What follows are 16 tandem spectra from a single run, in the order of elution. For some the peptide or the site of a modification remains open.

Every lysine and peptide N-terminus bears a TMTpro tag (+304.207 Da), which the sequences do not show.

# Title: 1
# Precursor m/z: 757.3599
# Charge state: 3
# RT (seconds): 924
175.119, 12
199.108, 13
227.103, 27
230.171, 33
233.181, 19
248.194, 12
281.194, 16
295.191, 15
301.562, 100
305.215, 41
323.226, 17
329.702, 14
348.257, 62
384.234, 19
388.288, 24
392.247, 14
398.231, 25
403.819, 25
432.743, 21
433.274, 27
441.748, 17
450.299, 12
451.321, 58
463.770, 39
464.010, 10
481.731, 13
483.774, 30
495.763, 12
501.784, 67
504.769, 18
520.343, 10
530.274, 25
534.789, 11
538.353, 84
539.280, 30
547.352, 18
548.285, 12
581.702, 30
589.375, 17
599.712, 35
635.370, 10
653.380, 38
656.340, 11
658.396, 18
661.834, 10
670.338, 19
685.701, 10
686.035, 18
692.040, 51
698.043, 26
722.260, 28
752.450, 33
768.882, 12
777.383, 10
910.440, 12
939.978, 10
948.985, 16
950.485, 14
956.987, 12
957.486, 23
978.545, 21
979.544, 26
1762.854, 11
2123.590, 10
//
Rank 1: QRS(ph)HSGSS(ph)PEVDSK isolated at M+1 (55%) or QRS(ph)HS(ph)GSSPEVDSK isolated at M+1 (25%) or QRS(ph)HSGS(ph)SPEVDSK isolated at M+1 (15%)
The doubt is over which residue is modified.
Ion assignments (top candidate):
451.32  y_1
538.35  y_2
653.38  y_3
752.45  y_4
978.55  y_6
433.27  b_1
589.38  b_2
295.19  b_2++
520.34  y_2-H2O
635.37  y_3-H2O
658.40  b_3-H3PO4
329.70  b_3-H3PO4++
398.23  b_4-H3PO4++
441.75  b_5-H3PO4++
481.73  b_5-H2O++
305.22  tag ion
979.54  y_6 iso1

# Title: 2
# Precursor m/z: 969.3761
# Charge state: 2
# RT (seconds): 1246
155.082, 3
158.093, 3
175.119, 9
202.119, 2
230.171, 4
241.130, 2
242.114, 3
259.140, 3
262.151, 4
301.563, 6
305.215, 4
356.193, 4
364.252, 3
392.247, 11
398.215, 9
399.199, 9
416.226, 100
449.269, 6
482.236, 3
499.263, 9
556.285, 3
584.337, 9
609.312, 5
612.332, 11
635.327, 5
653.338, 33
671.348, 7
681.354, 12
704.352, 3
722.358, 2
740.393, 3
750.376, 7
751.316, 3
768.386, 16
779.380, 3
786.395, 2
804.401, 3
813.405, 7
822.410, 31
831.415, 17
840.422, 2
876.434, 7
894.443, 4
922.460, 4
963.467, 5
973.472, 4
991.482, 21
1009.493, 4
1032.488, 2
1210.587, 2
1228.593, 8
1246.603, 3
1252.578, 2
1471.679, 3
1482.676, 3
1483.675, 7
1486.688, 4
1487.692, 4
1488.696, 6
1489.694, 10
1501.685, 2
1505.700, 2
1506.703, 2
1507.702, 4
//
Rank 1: SGYSS(ph)PGS(ph)PGT(ph)PGSR (50%) or SGYS(ph)SPGS(ph)PGT(ph)PGSR (35%)
The doubt is over which residue is modified.
Ion assignments (top candidate):
175.12  y_1
262.15  y_2
416.23  y_4
751.32  y_7
392.25  b_1
449.27  b_2
612.33  b_3
158.09  y_1-NH3
398.22  y_4-H2O
399.20  y_4-NH3
499.26  y_5-H3PO4
556.29  y_6-H3PO4
653.34  y_7-H3PO4
681.35  b_4-H2O
768.39  b_5-H3PO4
922.46  b_7-H3PO4
364.25  a_1
584.34  a_3
155.08  int PG
242.11  int PGS
305.22  tag ion

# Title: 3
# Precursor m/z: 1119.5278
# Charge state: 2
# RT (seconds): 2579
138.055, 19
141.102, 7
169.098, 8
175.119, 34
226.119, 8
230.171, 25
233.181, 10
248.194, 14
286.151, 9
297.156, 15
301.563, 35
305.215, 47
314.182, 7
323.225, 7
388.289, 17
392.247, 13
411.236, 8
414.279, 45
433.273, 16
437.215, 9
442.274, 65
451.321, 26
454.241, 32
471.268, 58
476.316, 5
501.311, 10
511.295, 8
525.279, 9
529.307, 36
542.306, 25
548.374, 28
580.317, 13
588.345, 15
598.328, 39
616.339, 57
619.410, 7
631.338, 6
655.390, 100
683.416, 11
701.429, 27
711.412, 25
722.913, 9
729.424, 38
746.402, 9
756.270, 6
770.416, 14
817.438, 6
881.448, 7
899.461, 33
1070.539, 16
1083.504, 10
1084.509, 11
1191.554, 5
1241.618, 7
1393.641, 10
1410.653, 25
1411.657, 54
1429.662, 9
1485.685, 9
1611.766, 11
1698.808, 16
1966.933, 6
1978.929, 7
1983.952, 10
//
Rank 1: HSSLPTES(ph)DEDIAPAQR isolated at M+1 (85%) or HSSLPT(ph)ESDEDIAPAQR isolated at M+1 (15%)
The doubt is over which residue is modified.
Modifications: phosphorylation on S8 | Order not fixed by the main ion series: P5-D9, P14-Q16
Ion assignments (top candidate):
175.12  y_1
471.27  y_4
542.31  y_5
655.39  y_6
770.42  y_7
899.46  y_8
442.27  b_1
529.31  b_2
616.34  b_3
729.42  b_4
286.15  y_2-NH3
454.24  y_4-NH3
525.28  y_5-NH3
881.45  y_8-H2O
1083.50  y_10-H3PO4
1410.65  y_13-H3PO4
511.30  b_2-H2O
598.33  b_3-H2O
711.41  b_4-H2O
414.28  a_1
501.31  a_2
588.35  a_3
701.43  a_4
141.10  int AP-CO
169.10  int AP
297.16  int PAQ
305.22  tag ion
1084.51  y_10-H3PO4 iso1
1411.66  y_13-H3PO4 iso1

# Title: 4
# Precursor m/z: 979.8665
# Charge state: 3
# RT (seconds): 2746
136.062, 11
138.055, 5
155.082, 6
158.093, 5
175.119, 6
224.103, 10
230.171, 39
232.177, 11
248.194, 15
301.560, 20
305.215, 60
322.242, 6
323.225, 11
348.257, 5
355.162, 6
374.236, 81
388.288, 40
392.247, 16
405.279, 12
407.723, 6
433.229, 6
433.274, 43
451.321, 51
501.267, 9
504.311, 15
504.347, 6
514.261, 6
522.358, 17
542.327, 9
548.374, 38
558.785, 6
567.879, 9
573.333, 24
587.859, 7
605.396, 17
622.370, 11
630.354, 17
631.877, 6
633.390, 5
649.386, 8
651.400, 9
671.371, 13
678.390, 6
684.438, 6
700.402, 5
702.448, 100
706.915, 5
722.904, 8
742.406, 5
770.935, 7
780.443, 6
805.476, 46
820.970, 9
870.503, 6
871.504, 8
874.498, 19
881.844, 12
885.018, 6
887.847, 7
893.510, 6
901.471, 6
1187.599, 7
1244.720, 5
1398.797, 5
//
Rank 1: QAS(ph)GPSSSGAATTVSEKPGPK isolated at M+1 (85%)
Modifications: phosphorylation on S3 | Order not fixed by the main ion series: S3-E16
Ion assignments:
451.32  y_1
548.37  y_2
605.40  y_3
702.45  y_4
567.88  y_5++
433.27  b_1
504.31  b_2
684.44  y_4-H2O
573.33  b_3-H3PO4
630.35  b_4-H3PO4
901.47  b_7-H3PO4
1187.60  b_11-H3PO4
405.28  a_1
649.39  int SEK
305.22  tag ion

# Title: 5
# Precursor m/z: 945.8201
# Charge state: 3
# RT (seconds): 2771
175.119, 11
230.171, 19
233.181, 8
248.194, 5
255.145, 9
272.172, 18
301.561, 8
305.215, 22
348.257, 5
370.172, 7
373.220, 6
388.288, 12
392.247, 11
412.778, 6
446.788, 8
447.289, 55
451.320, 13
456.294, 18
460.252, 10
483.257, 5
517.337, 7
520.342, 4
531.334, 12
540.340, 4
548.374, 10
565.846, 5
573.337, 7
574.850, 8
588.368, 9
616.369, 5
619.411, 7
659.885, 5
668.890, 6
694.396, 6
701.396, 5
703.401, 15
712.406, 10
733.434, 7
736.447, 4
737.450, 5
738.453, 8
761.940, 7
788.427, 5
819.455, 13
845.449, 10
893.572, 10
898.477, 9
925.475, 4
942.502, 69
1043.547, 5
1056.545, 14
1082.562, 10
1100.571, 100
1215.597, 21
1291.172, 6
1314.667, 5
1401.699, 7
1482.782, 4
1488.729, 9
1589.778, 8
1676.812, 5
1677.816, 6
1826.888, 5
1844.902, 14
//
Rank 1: SKSPASTSS(ph)VN(deam)GTPGSQLSTPR (90%)
Modifications: phosphorylation on S9 and deamidation on N11 | Order not fixed by the main ion series: P4-A5, S6-S9
Ion assignments:
175.12  y_1
272.17  y_2
373.22  y_3
460.25  y_4
573.34  y_5
701.40  y_6
788.43  y_7
845.45  y_8
942.50  y_9
1043.55  y_10
1100.57  y_11
1215.60  y_12
1314.67  y_13
392.25  b_1
412.78  b_2++
456.29  b_3++
540.34  b_5++
255.15  y_2-NH3
925.48  y_9-NH3
1082.56  y_11-H2O
1826.89  y_19-H3PO4
893.57  b_3-H2O
447.29  b_3-H2O++
531.33  b_5-H2O++
574.85  b_6-H2O++
668.89  b_8-H2O++
712.41  b_9-H3PO4++
761.94  b_10-H3PO4++
819.46  b_11-H3PO4++
370.17  int PGSQ
483.26  int PGSQL
520.34  int KS
305.22  tag ion

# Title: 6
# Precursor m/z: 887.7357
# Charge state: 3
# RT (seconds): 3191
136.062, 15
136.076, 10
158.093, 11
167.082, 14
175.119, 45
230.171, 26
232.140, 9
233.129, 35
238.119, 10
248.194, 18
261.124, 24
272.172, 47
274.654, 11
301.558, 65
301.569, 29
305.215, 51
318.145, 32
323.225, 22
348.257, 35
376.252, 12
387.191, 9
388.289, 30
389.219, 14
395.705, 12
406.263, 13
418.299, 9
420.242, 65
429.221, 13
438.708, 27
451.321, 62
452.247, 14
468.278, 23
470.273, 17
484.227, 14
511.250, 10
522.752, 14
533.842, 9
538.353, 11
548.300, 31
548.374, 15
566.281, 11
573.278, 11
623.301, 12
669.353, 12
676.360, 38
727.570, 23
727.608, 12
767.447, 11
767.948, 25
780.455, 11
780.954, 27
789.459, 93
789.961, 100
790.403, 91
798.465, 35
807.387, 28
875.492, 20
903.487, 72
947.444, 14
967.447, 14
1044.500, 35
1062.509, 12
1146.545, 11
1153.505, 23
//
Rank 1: DQQNLPYGVT(ph)PASPSGHS(ph)QGR isolated at M+1 (70%) or DQQNLPY(ph)GVTPASPSGHS(ph)QGR isolated at M+1 (20%)
The doubt is over which residue is modified.
Ion assignments (top candidate):
175.12  y_1
232.14  y_2
420.24  b_1
548.30  b_2
676.36  b_3
790.40  b_4
903.49  b_5
158.09  y_1-NH3
429.22  y_4-H3PO4
566.28  y_5-H3PO4
623.30  y_6-H3PO4
807.39  y_8-H3PO4
1062.51  y_11-H3PO4
875.49  a_5
318.15  int PYG
136.08  immonium Y
305.22  tag ion

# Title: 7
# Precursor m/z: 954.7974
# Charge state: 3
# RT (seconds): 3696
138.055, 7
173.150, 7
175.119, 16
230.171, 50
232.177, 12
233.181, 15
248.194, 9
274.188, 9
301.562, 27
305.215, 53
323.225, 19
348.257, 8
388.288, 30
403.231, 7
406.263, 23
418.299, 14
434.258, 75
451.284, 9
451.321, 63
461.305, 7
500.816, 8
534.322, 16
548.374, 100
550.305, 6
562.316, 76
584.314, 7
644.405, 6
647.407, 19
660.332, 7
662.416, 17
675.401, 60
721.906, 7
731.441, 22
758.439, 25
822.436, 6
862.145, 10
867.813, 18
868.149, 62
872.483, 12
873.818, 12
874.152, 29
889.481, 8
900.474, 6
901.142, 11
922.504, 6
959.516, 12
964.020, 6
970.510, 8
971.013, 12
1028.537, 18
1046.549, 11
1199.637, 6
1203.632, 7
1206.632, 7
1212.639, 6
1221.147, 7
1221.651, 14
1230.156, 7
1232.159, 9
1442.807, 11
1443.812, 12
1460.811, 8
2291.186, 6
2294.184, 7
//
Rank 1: EQLM(ox)NSSLGSGTAS(ph)LRS(ph)NPK isolated at M+1 (55%) or EQLM(ox)NS(ph)SLGSGTASLRS(ph)NPK isolated at M+1 (25%) or EQLM(ox)NSS(ph)LGSGTASLRS(ph)NPK isolated at M+1 (10%)
The doubt is over which residue is modified.
Ion assignments (top candidate):
451.32  y_1
548.37  y_2
662.42  y_3
434.26  b_1
562.32  b_2
675.40  b_3
822.44  b_4
644.41  y_3-H2O
731.44  y_4-H3PO4
500.82  y_6-H3PO4++
584.31  y_7-H3PO4++
758.44  b_4-CH4SO
872.48  b_5-CH4SO
959.52  b_6-CH4SO
1046.55  b_7-CH4SO
406.26  a_1
534.32  a_2
647.41  a_3
305.22  tag ion

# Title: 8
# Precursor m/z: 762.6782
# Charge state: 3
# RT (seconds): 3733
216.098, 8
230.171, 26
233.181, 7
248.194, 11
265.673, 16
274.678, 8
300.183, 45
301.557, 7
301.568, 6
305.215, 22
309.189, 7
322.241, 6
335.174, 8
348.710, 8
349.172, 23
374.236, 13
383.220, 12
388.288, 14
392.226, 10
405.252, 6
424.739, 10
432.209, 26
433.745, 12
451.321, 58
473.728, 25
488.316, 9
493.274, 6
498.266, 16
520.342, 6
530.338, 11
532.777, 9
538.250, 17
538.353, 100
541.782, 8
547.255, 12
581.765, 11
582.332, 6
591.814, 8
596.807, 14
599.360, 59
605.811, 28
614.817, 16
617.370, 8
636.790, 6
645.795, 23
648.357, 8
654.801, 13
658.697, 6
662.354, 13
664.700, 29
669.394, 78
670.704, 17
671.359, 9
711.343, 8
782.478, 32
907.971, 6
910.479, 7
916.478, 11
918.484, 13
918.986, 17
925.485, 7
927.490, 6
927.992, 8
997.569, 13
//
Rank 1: S(ph)RSPS(ph)T(ph)ESQLMSK (35%) or S(ph)RS(ph)PS(ph)TESQLMSK (25%) or S(ph)RS(ph)PST(ph)ESQLMSK (20%) or SRS(ph)PS(ph)T(ph)ESQLMSK (10%)
The doubt is over which residue is modified.
Ion assignments (top candidate):
451.32  y_1
538.35  y_2
669.39  y_3
782.48  y_4
997.57  y_6
520.34  y_2-H2O
530.34  b_2-H3PO4
265.67  b_2-H3PO4++
617.37  b_3-H3PO4
309.19  b_3-H3PO4++
349.17  b_3-H2O++
305.22  tag ion

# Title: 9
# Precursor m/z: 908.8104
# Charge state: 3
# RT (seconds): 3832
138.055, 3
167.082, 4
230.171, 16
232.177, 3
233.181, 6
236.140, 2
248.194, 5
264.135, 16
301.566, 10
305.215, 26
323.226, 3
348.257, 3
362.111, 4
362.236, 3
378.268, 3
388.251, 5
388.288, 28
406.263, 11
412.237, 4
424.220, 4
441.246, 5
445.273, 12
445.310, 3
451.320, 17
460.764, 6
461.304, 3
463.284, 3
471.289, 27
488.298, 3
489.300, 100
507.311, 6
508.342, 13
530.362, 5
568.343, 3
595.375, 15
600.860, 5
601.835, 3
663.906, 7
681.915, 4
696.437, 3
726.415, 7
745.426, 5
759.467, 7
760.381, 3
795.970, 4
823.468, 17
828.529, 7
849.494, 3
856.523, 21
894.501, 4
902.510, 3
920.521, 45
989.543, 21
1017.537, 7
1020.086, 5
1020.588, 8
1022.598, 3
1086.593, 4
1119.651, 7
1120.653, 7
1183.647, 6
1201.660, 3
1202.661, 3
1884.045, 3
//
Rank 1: TT(ph)PPTQKPPS(ph)PPMSGK isolated at M+1 (55%) or TTPPT(ph)QKPPS(ph)PPMSGK isolated at M+1 (35%)
The doubt is over which residue is modified.
Ion assignments (top candidate):
451.32  y_1
508.34  y_2
595.38  y_3
726.42  y_4
823.47  y_5
412.24  y_5++
920.52  y_6
460.76  y_6++
406.26  b_1
902.51  y_6-H2O
989.54  y_7-H3PO4
1086.59  y_8-H3PO4
1183.65  y_9-H3PO4
1020.09  y_14-H3PO4++
489.30  b_2-H3PO4
378.27  a_1
362.11  int PPS(ph)
424.22  int PPTQ
530.36  int KP
759.47  int PTQK
856.52  int PPTQK
305.22  tag ion
1020.59  y_14-H3PO4++ iso1

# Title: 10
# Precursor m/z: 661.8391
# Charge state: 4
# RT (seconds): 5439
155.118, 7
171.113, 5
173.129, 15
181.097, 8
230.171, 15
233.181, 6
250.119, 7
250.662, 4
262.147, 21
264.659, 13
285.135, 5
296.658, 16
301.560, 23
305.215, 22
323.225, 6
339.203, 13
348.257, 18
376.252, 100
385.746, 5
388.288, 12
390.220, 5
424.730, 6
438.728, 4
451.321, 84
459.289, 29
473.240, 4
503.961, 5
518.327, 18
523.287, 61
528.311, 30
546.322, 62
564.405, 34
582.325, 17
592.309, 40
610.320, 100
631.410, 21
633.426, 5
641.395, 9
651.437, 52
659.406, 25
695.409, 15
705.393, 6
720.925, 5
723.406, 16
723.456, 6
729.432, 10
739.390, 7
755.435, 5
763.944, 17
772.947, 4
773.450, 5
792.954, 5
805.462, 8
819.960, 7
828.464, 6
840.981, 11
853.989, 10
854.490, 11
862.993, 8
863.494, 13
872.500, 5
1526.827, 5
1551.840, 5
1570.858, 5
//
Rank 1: AM(ox)SIPT(ph)SPTRVS(ph)FHSIK isolated at M+1 (25%) or AM(ox)SIPTS(ph)PTRVS(ph)FHSIK isolated at M+1 (20%) or AM(ox)SIPT(ph)SPT(ph)RVSFHSIK isolated at M+1 (15%) or AM(ox)SIPT(ph)S(ph)PTRVSFHSIK isolated at M+1 (15%)
The doubt is over which residue is modified.
Ion assignments (top candidate):
451.32  y_1
564.41  y_2
651.44  y_3
376.25  b_1
523.29  b_2
610.32  b_3
723.41  b_4
633.43  y_3-H2O
385.75  y_4-H2O++
729.43  y_10-H3PO4++
772.95  y_11-H3PO4++
459.29  b_2-CH4SO
546.32  b_3-CH4SO
592.31  b_3-H2O
659.41  b_4-CH4SO
705.39  b_4-H2O
348.26  a_1
582.33  a_3
695.41  a_4
285.14  int FH
305.22  tag ion
773.45  y_11-H3PO4++ iso1

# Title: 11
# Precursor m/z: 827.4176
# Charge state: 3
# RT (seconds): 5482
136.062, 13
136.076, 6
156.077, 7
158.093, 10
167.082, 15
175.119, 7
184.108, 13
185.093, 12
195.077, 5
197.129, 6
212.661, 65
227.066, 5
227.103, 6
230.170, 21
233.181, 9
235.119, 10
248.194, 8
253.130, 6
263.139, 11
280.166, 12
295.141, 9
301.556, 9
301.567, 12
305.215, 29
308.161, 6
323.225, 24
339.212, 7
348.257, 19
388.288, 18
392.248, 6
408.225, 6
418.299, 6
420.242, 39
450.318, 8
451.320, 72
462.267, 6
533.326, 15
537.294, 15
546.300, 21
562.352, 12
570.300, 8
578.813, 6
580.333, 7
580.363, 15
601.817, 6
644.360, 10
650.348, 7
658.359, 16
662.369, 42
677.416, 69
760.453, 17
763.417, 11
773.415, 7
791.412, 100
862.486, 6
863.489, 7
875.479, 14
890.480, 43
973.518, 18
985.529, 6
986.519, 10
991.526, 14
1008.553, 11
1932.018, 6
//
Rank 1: DLEEVTM(ox)QLQDT(ph)PEK (90%)
Modifications: oxidation on M7 and phosphorylation on T12 | Order not fixed by the main ion series: M7-T12
Ion assignments:
451.32  y_1
580.36  y_2
677.42  y_3
339.21  y_3++
420.24  b_1
533.33  b_2
662.37  b_3
791.41  b_4
890.48  b_5
991.53  b_6
562.35  y_2-H2O
760.45  y_4-H3PO4
875.48  y_5-H3PO4
644.36  b_3-H2O
973.52  b_6-H2O
392.25  a_1
763.42  a_4
862.49  a_5
227.10  int PE
305.22  tag ion
863.49  a_5 iso1

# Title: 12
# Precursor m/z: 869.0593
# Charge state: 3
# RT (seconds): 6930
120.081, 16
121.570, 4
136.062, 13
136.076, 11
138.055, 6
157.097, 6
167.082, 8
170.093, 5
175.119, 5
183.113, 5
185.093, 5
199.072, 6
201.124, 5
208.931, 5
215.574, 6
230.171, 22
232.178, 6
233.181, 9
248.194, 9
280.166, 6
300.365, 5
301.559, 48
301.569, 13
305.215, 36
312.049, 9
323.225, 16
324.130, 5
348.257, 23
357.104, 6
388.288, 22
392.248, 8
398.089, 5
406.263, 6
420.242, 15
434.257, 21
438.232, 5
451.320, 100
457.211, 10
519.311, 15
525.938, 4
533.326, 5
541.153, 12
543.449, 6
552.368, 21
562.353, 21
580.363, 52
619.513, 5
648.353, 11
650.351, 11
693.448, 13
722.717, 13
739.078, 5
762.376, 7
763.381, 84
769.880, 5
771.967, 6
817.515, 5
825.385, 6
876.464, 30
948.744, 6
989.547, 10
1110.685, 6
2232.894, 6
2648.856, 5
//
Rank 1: EVDDILGEGS(ph)DDS(ph)DIEK isolated at M+1 (99%)
Modifications: phosphorylation on S10 and phosphorylation on S13 | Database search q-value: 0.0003 | Order not fixed by the main ion series: G7-D14
Ion assignments:
451.32  y_1
580.36  y_2
693.45  y_3
434.26  b_1
533.33  b_2
648.35  b_3
763.38  b_4
876.46  b_5
989.55  b_6
562.35  y_2-H2O
406.26  a_1
305.22  tag ion

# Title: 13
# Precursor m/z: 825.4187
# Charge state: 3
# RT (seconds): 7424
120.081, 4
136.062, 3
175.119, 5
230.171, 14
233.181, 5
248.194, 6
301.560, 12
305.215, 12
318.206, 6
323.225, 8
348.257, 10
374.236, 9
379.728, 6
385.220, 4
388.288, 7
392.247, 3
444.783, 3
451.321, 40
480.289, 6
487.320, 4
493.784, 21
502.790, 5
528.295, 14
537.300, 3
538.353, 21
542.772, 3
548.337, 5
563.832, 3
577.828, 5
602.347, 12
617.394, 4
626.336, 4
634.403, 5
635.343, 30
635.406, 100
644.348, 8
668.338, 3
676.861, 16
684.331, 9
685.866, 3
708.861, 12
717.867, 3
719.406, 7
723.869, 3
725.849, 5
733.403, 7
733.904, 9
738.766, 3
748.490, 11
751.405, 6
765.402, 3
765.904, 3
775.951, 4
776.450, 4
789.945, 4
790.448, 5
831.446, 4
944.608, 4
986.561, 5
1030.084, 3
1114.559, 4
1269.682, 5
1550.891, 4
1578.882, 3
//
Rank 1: S(ph)LDRLDS(ph)VDM(ox)LLPSK isolated at M+1 (95%)
Modifications: phosphorylation on S1, phosphorylation on S7 and oxidation on M10 | Order not fixed by the main ion series: S1-D6, S7-L11
Ion assignments:
451.32  y_1
538.35  y_2
635.41  y_3
318.21  y_3++
748.49  y_4
542.77  b_6++
617.39  y_3-H2O
944.61  y_6-CH4SO
487.32  b_2-H3PO4
602.35  b_3-H3PO4
379.73  b_4-H3PO4++
986.56  b_6-H3PO4
493.78  b_6-H3PO4++
684.33  b_9-H3PO4++
385.22  int LDR
305.22  tag ion

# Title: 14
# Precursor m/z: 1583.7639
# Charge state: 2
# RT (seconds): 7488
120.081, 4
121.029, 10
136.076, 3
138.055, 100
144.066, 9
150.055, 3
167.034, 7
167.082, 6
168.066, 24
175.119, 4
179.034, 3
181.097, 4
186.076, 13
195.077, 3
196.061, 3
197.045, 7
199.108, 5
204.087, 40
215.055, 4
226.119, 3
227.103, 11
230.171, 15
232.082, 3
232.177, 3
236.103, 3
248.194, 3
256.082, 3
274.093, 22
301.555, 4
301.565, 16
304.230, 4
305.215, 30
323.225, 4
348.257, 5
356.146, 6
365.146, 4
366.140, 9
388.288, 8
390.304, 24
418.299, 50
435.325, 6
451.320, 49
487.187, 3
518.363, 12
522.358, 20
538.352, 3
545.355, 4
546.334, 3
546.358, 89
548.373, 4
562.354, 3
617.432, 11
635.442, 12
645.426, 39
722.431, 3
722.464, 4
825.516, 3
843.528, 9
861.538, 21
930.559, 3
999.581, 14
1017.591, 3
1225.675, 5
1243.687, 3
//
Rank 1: LQVPTPEEMSNLT(ph)PESS(ph)PELAK isolated at M+1 (30%) or LQVPT(ph)PEEMSNLTPESS(ph)PELAK isolated at M+1 (30%) or LQVPTPEEMS(ph)NLTPESS(ph)PELAK isolated at M+1 (10%)
The doubt is over which residue is modified.
Ion assignments (top candidate):
451.32  y_1
522.36  y_2
635.44  y_3
861.54  y_5
418.30  b_1
546.36  b_2
645.43  b_3
843.53  b_5
930.56  y_6-H3PO4
1017.59  y_7-H3PO4
1243.69  y_9-H3PO4
825.52  b_5-H2O
390.30  a_1
518.36  a_2
617.43  a_3
181.10  int PT-H2O
199.11  int PT
227.10  int PE
356.15  int PEE
487.19  int PEEM
305.22  tag ion

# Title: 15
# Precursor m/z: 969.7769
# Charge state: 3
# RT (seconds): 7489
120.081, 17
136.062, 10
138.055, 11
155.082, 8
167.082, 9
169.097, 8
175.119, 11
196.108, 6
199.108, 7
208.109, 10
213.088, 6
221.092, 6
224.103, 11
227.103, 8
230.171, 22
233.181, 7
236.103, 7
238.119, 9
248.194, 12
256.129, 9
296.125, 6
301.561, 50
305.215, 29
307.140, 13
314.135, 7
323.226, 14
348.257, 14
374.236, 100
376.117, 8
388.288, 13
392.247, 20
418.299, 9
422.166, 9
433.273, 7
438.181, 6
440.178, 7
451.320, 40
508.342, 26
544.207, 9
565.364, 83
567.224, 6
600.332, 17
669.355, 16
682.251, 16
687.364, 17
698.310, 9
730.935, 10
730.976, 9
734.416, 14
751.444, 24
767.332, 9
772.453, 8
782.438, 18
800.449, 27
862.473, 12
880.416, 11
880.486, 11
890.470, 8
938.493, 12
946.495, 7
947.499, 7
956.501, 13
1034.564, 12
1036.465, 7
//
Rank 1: S(ph)PESLSS(ph)PAM(ox)EDLAMEWGGK isolated at M+1 (70%) or S(ph)PESLS(ph)SPAM(ox)EDLAMEWGGK isolated at M+1 (20%)
The doubt is over which residue is modified.
Ion assignments (top candidate):
451.32  y_1
508.34  y_2
565.36  y_3
751.44  y_4
880.49  y_5
698.31  b_3
734.42  y_4-NH3
862.47  y_5-H2O
600.33  b_3-H3PO4
687.36  b_4-H3PO4
767.33  b_4-H2O
800.45  b_5-H3PO4
880.42  b_5-H2O
296.13  int PES-H2O
314.14  int PES
305.22  tag ion

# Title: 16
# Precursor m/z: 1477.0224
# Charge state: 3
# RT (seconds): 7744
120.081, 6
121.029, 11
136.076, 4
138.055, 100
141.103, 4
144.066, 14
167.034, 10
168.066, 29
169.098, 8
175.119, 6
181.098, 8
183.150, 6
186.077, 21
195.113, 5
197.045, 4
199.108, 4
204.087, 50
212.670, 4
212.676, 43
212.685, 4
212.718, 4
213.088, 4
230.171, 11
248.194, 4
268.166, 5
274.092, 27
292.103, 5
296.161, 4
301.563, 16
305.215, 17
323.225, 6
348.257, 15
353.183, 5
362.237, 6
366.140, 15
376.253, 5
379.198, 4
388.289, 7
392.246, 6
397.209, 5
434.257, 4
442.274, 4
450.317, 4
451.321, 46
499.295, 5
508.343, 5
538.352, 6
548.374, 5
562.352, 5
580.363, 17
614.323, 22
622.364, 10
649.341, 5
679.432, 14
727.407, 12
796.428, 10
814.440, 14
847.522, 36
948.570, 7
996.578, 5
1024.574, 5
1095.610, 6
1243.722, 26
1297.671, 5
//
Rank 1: GHDLSPLASDILTNTS(ph)GS(ph)M(ox)DEGDDYLPPTTPAVEK isolated at M+1 (15%) or GHDLSPLASDILTNTS(ph)GSM(ox)DEGDDY(ph)LPPTTPAVEK isolated at M+1 (10%) or GHDLSPLASDILTNTSGS(ph)M(ox)DEGDDY(ph)LPPTTPAVEK isolated at M+1 (10%) or GHDLSPLASDILT(ph)NTS(ph)GSM(ox)DEGDDYLPPTTPAVEK isolated at M+1 (10%)
The doubt is over which residue is modified.
Ion assignments (top candidate):
451.32  y_1
580.36  y_2
679.43  y_3
847.52  y_5
948.57  y_6
1243.72  y_9
622.36  y_9++
362.24  b_1
499.30  b_2
614.32  b_3
727.41  b_4
814.44  b_5
1024.57  b_7
1095.61  b_8
1297.67  b_10
649.34  b_10++
562.35  y_2-H2O
796.43  b_5-H2O
996.58  a_7
268.17  int PAV
296.16  int PPT
397.21  int PPTT
136.08  immonium Y
305.22  tag ion

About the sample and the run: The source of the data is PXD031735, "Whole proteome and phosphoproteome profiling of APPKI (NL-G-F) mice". This one is from Mus musculus. Protease for the digest: trypsin. Fragmentation by HCD; spectra measured on Q Exactive HF.